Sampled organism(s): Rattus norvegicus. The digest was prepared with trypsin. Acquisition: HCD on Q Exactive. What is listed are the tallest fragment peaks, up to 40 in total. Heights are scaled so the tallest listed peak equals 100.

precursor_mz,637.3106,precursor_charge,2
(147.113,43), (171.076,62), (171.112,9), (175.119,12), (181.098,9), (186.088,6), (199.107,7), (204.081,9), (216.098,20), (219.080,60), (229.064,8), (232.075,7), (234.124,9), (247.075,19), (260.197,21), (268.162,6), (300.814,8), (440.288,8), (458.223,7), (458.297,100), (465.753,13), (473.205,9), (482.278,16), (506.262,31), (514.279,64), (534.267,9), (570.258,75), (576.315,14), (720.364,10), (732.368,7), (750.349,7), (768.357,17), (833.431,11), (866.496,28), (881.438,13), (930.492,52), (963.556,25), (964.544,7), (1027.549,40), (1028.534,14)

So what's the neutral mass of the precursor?
Using (m/z − 1.00728) × 2, the mass is 1272.607 Da.

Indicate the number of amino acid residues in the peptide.
It has 11 residues.

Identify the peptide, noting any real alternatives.
DMPPLM[Oxidation]DPTLK
Confidence: secure, 99%
Competing matches: none

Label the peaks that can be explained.
- y4+, 458.297
- internal PPLM[Oxidation]D, 570.258
- y9++, 514.279
- a2+, 219.080
- y8+, 930.492
- y1+, 147.113
- y9+, 1027.549
- y8-CH4SO+, 866.496
- y9-CH4SO+, 963.556
- y2+, 260.197
- b2+, 247.075
- y9-CH4SO++, 482.278
- y8++, 465.753
- y6+, 720.364
- internal PLM[Oxidation]D, 473.205
- internal PT-CO, 171.112
- internal PT-H2O, 181.098
- y4-H2O+, 440.288
- b2-H2O+, 229.064
- internal PT, 199.107